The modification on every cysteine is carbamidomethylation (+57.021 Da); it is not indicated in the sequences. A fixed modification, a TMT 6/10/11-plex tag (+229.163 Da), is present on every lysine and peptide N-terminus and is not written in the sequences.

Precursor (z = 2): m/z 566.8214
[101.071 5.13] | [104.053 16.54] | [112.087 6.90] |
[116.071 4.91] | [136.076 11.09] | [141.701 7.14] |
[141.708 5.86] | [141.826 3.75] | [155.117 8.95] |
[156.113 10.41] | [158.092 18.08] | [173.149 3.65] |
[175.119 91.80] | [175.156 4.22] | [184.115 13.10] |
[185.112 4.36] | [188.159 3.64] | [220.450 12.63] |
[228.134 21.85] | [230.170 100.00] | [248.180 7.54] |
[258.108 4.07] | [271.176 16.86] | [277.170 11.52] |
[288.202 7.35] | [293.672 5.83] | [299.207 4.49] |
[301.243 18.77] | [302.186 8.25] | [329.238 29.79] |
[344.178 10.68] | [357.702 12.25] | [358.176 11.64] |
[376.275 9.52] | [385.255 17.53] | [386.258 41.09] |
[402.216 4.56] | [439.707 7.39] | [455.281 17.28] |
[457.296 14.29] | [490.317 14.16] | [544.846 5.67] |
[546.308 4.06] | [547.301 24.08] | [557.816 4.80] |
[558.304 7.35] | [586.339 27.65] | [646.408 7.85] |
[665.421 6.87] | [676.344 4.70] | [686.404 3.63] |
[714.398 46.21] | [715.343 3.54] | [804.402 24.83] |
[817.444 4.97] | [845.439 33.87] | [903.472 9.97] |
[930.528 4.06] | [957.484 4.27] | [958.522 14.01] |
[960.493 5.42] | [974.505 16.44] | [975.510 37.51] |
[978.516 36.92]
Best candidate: VQEQMLR
Match confidence: 99%
Also possible: none close
Mods: only the fixed ones | Molecular formula: C45[13C]4H86N13[15N]O14S | Mass error: +0.8 ppm | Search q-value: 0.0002 | From protein: Tripartite tricarboxylate transporter substrate binding protein (DQK91_02530, A0A6P1ZLY3) | Residues: 277-283 | Protein's organism: Oceanidesulfovibrio marinus | Neutral mass: 1131.628 Da | Order not fixed by the main ion series: none
Fragment matches: 101.071 (imm. Q) | 104.053 (imm. M) | 112.087 (imm. R-NH3) | 158.092 (y(1)-NH3+) | 175.119 (y(1)+) | 230.170 (whole tag) | 258.108 (internal QE) | 271.176 (y(2)-NH3+) | 288.202 (y(2)+) | 301.243 (a(1)+) | 329.238 (b(1)+) | 402.216 (y(3)-NH3+) | 457.296 (b(2)+) | 547.301 (y(4)+) | 557.816 (p-H2O++) | 558.304 (p-NH3++) | 586.339 (b(3)+) | 676.344 (y(5)+) | 686.404 (a(4)+) | 714.398 (b(4)+) | 804.402 (y(6)+) | 817.444 (a(5)+) | 845.439 (b(5)+) | 930.528 (a(6)+) | 958.522 (b(6)+)

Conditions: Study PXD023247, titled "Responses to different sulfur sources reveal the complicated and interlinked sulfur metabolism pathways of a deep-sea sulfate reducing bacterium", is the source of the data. The sample originates from Oceanidesulfovibrio marinus. The sample: run type: fraction series; strain: CS1; material: cells. Proteolytic enzyme: trypsin. Fragmentation was carried out by HCD, with Q Exactive Plus as the instrument.